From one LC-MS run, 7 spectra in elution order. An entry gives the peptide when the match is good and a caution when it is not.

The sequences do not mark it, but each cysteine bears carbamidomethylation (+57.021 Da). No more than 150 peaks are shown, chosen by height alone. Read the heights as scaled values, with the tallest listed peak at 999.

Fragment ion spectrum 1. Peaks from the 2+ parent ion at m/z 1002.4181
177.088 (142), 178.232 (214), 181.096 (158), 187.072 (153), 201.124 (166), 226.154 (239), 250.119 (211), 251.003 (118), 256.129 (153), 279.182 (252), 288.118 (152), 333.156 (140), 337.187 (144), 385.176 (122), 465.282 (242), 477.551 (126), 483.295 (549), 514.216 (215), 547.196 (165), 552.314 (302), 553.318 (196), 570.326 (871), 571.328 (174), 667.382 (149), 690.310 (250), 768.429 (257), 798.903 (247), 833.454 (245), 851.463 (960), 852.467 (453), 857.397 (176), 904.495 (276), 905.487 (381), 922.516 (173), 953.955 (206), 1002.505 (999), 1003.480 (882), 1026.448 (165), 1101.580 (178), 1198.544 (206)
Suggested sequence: KPASVSPTT(+79.97)PTS(+79.97)PTEGEAS (0.70); else KPASVSPTT(+79.97)PT(+79.97)SPTEGEAS (0.10)
The peaks do not settle the modification site.
Marked peaks (best match): {"177.088": "y2", "187.072": "int. EG", "226.154": "b2", "256.129": "int. PAS", "279.182": "b3-H2O", "288.118": "y3-H2O", "385.176": "int. PTEG", "465.282": "b5-H2O", "483.295": "b5", "514.216": "int. PTEGE", "552.314": "b6-H2O", "553.318": "b6-H2O isotope", "570.326": "b6", "571.328": "b6 isotope", "667.382": "b7", "768.429": "b8", "851.463": "b9-H3PO4", "852.467": "b9-H3PO4 isotope"}

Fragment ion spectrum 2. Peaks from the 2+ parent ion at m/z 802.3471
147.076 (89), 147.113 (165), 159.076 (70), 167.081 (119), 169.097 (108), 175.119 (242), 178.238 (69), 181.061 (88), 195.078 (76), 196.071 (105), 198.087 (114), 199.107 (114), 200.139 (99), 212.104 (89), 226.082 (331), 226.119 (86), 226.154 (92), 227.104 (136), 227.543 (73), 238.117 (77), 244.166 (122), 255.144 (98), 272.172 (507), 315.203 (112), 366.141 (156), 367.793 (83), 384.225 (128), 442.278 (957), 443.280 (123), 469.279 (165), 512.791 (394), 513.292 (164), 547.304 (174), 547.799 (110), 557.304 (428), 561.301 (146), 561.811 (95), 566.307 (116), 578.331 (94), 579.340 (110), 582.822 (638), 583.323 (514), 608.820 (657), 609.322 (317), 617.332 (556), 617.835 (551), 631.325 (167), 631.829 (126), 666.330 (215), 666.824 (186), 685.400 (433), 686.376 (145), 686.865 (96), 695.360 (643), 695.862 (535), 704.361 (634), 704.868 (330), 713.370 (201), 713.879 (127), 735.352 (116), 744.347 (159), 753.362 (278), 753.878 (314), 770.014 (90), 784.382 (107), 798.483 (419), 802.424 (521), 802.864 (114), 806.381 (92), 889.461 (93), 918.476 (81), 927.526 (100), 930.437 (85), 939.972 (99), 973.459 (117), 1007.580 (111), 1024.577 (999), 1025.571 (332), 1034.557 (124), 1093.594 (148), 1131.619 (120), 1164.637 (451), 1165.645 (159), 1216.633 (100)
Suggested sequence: SSS(+79.97)AS(+79.97)PELKDGLPR (0.70); else S(+79.97)SSAS(+79.97)PELKDGLPR (0.20); else SS(+79.97)SAS(+79.97)PELKDGLPR (0.05)
The peaks do not settle the modification site.
Protein match: Serine/arginine repetitive matrix protein 2 (Srrm2, Q8BTI8)
Location: 1376-1389
Marked peaks (best match): {"147.076": "a2", "175.119": "y1", "199.107": "int. PE-CO", "227.104": "int. PE", "255.144": "y2-NH3", "272.172": "y2", "442.278": "y4", "443.280": "y4 isotope", "512.791": "y9 2+", "513.292": "y9 2+ isotope", "547.304": "y10-H3PO4 2+", "557.304": "y5", "582.822": "y11-H3PO4 2+", "583.323": "y11-H3PO4 2+ isotope", "685.400": "y6", "798.483": "y7", "927.526": "y8", "1024.577": "y9", "1093.594": "y10-H3PO4", "1164.637": "y11-H3PO4", "1165.645": "y11-H3PO4 isotope"}

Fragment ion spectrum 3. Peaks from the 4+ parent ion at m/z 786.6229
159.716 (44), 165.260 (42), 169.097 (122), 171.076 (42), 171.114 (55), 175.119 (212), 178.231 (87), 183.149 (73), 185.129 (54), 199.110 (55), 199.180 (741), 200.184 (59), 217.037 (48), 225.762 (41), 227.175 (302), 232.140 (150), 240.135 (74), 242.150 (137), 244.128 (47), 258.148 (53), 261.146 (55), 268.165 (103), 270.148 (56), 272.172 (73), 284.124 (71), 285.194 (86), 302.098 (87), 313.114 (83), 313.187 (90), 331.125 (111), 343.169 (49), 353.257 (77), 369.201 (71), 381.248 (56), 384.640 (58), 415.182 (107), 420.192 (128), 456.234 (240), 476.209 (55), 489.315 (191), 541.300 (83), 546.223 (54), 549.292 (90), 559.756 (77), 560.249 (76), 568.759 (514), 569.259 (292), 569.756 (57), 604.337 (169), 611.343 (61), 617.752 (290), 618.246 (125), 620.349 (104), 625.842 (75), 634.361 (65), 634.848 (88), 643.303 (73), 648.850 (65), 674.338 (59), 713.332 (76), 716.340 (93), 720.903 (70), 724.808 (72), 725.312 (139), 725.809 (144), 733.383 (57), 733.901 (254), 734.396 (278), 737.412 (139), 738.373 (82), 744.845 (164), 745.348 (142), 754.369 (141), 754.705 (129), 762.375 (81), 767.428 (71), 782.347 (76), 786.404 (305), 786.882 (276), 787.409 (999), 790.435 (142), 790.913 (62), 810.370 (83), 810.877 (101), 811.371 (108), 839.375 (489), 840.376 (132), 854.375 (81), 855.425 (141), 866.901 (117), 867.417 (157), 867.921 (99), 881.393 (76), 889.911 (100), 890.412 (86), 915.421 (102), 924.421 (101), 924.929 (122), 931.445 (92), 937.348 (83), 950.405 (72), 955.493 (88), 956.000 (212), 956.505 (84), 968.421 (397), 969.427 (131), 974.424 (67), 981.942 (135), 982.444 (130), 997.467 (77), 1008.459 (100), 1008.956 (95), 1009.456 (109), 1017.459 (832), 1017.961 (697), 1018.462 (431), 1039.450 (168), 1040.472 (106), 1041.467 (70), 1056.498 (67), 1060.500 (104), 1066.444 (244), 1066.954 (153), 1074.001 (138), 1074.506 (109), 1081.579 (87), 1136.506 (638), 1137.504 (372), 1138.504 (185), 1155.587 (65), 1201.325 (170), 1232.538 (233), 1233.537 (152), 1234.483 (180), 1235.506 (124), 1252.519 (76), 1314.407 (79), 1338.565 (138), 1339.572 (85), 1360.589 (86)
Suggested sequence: LGPLKEEKADSVAGAIQSDPAEGS(+79.97)QESHGR (0.98)
Molecular formula: C127H208N39O52P
Theoretical neutral mass: 3142.4568 Da
Mass error: +1.8 ppm
Protein match: Receptor-type tyrosine-protein phosphatase N2 (Ptprn2, P80560)
Location: 316-345
Residues the ladder does not order: L1-G2, K5-E7, K8-D10, S11-A15, Q17-D19, P20-E22, G23-S24, Q25-E26
Marked peaks: {"171.114": "b2", "175.119": "y1", "232.140": "y2", "242.150": "int. GAI", "268.165": "b3", "284.124": "int. DPA", "313.114": "int. QSD-H2O", "313.187": "int. AIQ", "331.125": "int. QSD", "353.257": "a4", "369.201": "y3", "381.248": "b4", "420.192": "y8-H3PO4 2+", "456.234": "y4", "541.300": "b10 2+", "568.759": "y11-H3PO4 2+", "569.259": "y11-H3PO4 2+ isotope", "569.756": "y11-H3PO4 2+ 2nd isotope", "617.752": "y11 2+", "625.842": "b12-NH3 2+", "713.332": "y6", "733.901": "b15 2+", "734.396": "b15 2+ isotope", "767.428": "b7", "782.347": "y7-H3PO4", "790.435": "b16 2+", "839.375": "y8-H3PO4", "840.376": "y8-H3PO4 isotope", "854.375": "y17-H3PO4 2+", "889.911": "y18-H3PO4 2+", "890.412": "y18-H3PO4 2+ isotope", "937.348": "y8", "955.493": "b19 2+", "968.421": "y9-H3PO4", "969.427": "y9-H3PO4 isotope", "1039.450": "y10-H3PO4", "1040.472": "y21-H3PO4 2+", "1081.579": "b10", "1136.506": "y11-H3PO4", "1137.504": "y11-H3PO4 isotope", "1138.504": "y11-H3PO4 2nd isotope", "1234.483": "y11", "1338.565": "y13-H3PO4", "1339.572": "y13-H3PO4 isotope"}

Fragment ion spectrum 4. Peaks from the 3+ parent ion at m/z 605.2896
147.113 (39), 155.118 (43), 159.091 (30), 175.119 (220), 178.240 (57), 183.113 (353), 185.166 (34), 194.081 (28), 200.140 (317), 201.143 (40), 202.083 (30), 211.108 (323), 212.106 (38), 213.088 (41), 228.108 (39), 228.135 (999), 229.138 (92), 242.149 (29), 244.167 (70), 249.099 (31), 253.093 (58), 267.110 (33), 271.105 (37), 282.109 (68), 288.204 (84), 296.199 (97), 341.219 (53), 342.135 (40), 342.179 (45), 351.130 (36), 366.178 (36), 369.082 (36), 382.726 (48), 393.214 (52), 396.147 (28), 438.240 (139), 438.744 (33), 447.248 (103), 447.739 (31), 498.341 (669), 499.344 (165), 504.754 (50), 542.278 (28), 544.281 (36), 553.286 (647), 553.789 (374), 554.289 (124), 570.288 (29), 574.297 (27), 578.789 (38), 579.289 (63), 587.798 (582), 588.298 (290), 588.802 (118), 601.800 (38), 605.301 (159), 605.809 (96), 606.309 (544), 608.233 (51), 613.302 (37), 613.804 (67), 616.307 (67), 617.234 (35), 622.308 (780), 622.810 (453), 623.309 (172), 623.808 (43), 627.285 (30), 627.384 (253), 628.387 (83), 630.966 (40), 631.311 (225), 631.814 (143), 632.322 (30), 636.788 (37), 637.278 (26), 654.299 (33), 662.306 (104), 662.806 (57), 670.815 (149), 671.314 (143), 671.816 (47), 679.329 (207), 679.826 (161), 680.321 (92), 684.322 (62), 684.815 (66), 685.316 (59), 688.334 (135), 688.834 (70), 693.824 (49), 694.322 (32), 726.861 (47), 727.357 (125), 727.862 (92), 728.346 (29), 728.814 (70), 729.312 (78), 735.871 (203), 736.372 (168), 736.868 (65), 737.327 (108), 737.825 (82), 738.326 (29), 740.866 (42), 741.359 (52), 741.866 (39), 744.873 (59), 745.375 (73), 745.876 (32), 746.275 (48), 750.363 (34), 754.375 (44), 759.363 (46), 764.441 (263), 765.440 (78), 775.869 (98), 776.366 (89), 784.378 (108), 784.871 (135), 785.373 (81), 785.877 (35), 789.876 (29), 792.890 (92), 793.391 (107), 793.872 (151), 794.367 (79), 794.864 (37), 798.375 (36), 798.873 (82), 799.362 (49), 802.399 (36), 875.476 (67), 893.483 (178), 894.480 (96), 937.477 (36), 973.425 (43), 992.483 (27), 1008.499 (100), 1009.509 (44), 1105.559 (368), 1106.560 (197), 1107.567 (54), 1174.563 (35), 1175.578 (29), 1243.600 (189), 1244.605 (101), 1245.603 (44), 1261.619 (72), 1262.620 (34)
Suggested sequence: LNINSS(+79.97)PDEHEPLLR (0.99)
Molecular formula: C74H121N22O29P
Theoretical neutral mass: 1812.8407 Da
Mass error: +3.4 ppm
Protein match: Bone morphogenetic protein receptor type-2 (Bmpr2, O35607)
Location: 858-872
Residues the ladder does not order: L1-N2, N4-S5, P12-L13
Marked peaks: {"175.119": "y1", "200.140": "a2", "201.143": "a2 isotope", "202.083": "int. NS", "211.108": "b2-NH3", "213.088": "int. PD", "228.135": "b2", "229.138": "b2 isotope", "249.099": "int. EH-H2O", "267.110": "int. EH", "288.204": "y2", "341.219": "b3", "342.179": "int. NIN", "369.082": "int. NSS(+79.97)", "382.726": "y6 2+", "438.240": "b4-NH3", "447.248": "y7 2+", "498.341": "y4", "499.344": "y4 isotope", "504.754": "y8 2+", "544.281": "y9-H2O 2+", "553.286": "y9 2+", "553.789": "y9 2+ isotope", "554.289": "y9 2+ 2nd isotope", "587.798": "y10-H3PO4 2+", "588.298": "y10-H3PO4 2+ isotope", "588.802": "y10-H3PO4 2+ 2nd isotope", "608.233": "int. PDEHE", "627.384": "y5", "628.387": "y5 isotope", "631.311": "y11-H3PO4 2+", "631.814": "y11-H3PO4 2+ isotope", "636.788": "y10 2+", "688.334": "y12-H3PO4 2+", "688.834": "y12-H3PO4 2+ isotope", "728.814": "y12-NH3 2+", "729.312": "y12-NH3 2+ isotope", "737.327": "y12 2+", "737.825": "y12 2+ isotope", "738.326": "y12 2+ 2nd isotope", "744.873": "y13-H3PO4 2+", "745.375": "y13-H3PO4 2+ isotope", "745.876": "y13-H3PO4 2+ 2nd isotope", "764.441": "y6", "765.440": "y6 isotope", "784.871": "y13-H2O 2+", "785.373": "y13-H2O 2+ isotope", "785.877": "y13-H2O 2+ 2nd isotope", "793.872": "y13 2+", "794.367": "y13 2+ isotope", "794.864": "y13 2+ 2nd isotope", "875.476": "y7-H2O", "893.483": "y7", "894.480": "y7 isotope", "1008.499": "y8", "1009.509": "y8 isotope", "1105.559": "y9", "1106.560": "y9 isotope", "1107.567": "y9 2nd isotope", "1261.619": "y11-H3PO4", "1262.620": "y11-H3PO4 isotope"}

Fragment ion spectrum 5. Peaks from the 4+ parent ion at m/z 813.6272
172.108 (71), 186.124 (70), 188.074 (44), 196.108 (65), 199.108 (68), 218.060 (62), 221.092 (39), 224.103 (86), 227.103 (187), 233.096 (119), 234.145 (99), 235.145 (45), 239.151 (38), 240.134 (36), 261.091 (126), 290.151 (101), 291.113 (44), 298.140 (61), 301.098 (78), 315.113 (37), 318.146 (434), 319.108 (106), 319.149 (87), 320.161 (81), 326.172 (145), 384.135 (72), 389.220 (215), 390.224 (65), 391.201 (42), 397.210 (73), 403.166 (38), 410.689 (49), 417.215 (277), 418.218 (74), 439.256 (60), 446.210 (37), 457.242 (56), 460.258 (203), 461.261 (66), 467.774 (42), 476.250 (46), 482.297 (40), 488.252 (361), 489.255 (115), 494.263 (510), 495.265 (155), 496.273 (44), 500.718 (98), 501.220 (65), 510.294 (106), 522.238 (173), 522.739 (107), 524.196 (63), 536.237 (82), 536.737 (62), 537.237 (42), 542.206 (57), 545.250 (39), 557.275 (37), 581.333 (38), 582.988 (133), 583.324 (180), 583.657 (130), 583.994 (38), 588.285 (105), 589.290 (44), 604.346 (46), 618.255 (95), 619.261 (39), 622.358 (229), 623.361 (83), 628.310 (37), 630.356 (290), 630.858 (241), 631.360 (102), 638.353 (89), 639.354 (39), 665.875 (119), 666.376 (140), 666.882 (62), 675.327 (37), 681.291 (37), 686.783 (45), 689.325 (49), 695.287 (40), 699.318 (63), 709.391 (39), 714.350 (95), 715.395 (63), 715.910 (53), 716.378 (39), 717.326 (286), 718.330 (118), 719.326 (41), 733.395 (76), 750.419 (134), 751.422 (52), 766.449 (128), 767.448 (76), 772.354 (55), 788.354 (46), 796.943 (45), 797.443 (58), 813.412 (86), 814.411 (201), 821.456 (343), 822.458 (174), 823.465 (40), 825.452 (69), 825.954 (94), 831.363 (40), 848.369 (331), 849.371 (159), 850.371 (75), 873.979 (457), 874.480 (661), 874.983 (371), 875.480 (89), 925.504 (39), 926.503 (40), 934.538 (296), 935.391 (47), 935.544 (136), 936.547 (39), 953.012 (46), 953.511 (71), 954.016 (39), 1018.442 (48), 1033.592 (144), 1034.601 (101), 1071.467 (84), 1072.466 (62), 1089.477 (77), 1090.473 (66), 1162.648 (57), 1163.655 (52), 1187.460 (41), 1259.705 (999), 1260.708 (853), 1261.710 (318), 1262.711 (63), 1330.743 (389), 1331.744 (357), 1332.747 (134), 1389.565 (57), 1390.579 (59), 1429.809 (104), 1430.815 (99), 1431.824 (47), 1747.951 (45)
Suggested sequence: MEGKGDVMST(+79.97)ACGTPGYVAPEVLAQKPYSK (0.55); else MEGKGDVMS(+79.97)TACGTPGYVAPEVLAQKPYSK (0.40)
The peaks do not settle the modification site.
Protein match: Calcium/calmodulin-dependent protein kinase type 1D (Camk1d, Q8BW96)
Location: 171-200
Marked peaks (best match): {"186.124": "int. GK", "199.108": "y3 2+", "218.060": "int. CG", "221.092": "int. GY", "227.103": "int. PE", "233.096": "a2", "234.145": "y2", "261.091": "b2", "298.140": "int. APE", "301.098": "int. CGT-H2O", "318.146": "int. PGY", "319.108": "int. CGT", "319.149": "int. PGY isotope", "320.161": "int. GYV", "326.172": "int. PEV", "389.220": "int. KPY", "390.224": "int. KPY isotope", "391.201": "int. GYVA", "397.210": "y3", "403.166": "int. GDVM", "417.215": "int. PGYV", "418.218": "int. PGYV isotope", "439.256": "int. PEVL", "446.210": "b4", "467.774": "y8 2+", "476.250": "y4-H2O", "488.252": "int. PGYVA", "489.255": "int. PGYVA isotope", "494.263": "y4", "495.265": "y4 isotope", "496.273": "y4 2nd isotope", "510.294": "int. PEVLA", "582.988": "y16 3+", "583.324": "y16 3+ isotope", "583.657": "y16 3+ 2nd isotope", "583.994": "y16 3+ 3rd isotope", "604.346": "y5-H2O", "618.255": "b6", "619.261": "b6 isotope", "622.358": "y5", "623.361": "y5 isotope", "630.356": "y11 2+", "630.858": "y11 2+ isotope", "631.360": "y11 2+ 2nd isotope", "638.353": "int. PEVLAQ", "639.354": "int. PEVLAQ isotope", "665.875": "y12 2+", "666.376": "y12 2+ isotope", "666.882": "y12 2+ 2nd isotope", "699.318": "b7-H2O", "717.326": "b7", "718.330": "b7 isotope", "733.395": "y6-NH3", "750.419": "y6", "751.422": "y6 isotope", "796.943": "y14 2+", "797.443": "y14 2+ isotope", "821.456": "y7", "822.458": "y7 isotope", "823.465": "y7 2nd isotope", "825.452": "y15 2+", "825.954": "y15 2+ isotope", "848.369": "b8", "849.371": "b8 isotope", "850.371": "b8 2nd isotope", "873.979": "y16 2+", "874.480": "y16 2+ isotope", "874.983": "y16 2+ 2nd isotope", "875.480": "y16 2+ 3rd isotope", "934.538": "y8", "935.391": "b9", "935.544": "y8 isotope", "936.547": "y8 2nd isotope", "953.012": "y18 2+", "953.511": "y18 2+ isotope", "954.016": "y18 2+ 2nd isotope", "1018.442": "b10-H3PO4", "1089.477": "b11-H3PO4", "1090.473": "b11-H3PO4 isotope", "1162.648": "y10", "1163.655": "y10 isotope", "1187.460": "b11", "1259.705": "y11", "1260.708": "y11 isotope", "1261.710": "y11 2nd isotope", "1262.711": "y11 3rd isotope", "1330.743": "y12", "1331.744": "y12 isotope", "1332.747": "y12 2nd isotope", "1429.809": "y13", "1430.815": "y13 isotope", "1431.824": "y13 2nd isotope"}

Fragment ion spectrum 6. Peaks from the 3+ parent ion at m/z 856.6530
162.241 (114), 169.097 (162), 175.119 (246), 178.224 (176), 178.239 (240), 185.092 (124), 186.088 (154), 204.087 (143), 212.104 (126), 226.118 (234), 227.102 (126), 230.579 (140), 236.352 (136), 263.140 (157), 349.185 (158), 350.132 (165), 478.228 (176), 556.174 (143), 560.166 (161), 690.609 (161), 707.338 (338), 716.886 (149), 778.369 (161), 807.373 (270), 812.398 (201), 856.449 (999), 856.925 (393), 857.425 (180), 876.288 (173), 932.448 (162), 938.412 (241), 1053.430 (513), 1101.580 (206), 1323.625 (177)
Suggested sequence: NADMS(+79.97)EDMQQDAVDCATQAMEK (0.90)
Molecular formula: C95H155N28O45PS4
Theoretical neutral mass: 2566.9322 Da
Mass error: +2.0 ppm
Protein match: Dynein light chain 2, cytoplasmic (Dynll2, Q9D0M5)
Location: 10-31
Residues the ladder does not order: N1-A2, D3-V13, T17-Q18, A19-K22
Marked peaks: {"186.088": "b2", "478.228": "y4", "707.338": "y6", "778.369": "y7", "876.288": "b8-H3PO4", "938.412": "y8", "1053.430": "y9"}

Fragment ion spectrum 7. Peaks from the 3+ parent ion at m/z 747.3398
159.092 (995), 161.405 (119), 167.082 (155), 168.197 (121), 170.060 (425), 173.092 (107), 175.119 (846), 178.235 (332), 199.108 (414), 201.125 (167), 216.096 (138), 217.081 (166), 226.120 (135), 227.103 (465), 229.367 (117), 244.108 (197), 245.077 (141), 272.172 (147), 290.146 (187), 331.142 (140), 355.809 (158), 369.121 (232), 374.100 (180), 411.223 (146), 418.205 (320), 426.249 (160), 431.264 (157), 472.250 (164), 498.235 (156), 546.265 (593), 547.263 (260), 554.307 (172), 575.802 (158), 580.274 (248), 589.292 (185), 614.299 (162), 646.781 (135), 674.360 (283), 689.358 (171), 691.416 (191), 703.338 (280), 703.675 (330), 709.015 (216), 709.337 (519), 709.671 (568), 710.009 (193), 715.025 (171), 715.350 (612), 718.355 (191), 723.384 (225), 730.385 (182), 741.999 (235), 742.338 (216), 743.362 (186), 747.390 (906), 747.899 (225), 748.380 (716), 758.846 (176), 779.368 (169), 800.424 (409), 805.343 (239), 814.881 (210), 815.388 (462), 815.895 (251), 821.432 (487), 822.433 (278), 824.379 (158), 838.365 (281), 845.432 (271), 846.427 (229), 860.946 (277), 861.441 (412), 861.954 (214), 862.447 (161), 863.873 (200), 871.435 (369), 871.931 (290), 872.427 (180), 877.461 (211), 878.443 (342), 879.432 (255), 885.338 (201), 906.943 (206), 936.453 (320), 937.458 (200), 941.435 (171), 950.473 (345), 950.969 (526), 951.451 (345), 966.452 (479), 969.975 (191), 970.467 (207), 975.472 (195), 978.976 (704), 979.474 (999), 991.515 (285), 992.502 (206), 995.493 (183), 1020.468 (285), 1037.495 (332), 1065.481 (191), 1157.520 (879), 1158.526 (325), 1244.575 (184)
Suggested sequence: WGSALLSRNHS(+79.97)LEEEFER (0.85)
Molecular formula: C94H143N28O34P
Theoretical neutral mass: 2239.0059 Da
Mass error: -3.7 ppm
Protein match: PEX5-related protein (Pex5l, Q8C437)
Location: 192-209
Residues the ladder does not order: W1-G2, A4-S11, F16-E17
Marked peaks: {"159.092": "Imm-W", "175.119": "y1", "226.120": "y3 2+", "244.108": "b2", "331.142": "b3", "580.274": "y4", "838.365": "y6", "951.451": "y7", "1020.468": "y8-H3PO4", "1157.520": "y9-H3PO4", "1158.526": "y9-H3PO4 isotope"}

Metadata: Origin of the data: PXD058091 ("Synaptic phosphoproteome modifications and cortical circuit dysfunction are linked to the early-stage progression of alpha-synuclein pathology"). The sample was taken from Mus musculus. For digestion, trypsin was used. Mass spectrometer: Orbitrap Fusion Lumos. Fragmentation method: HCD.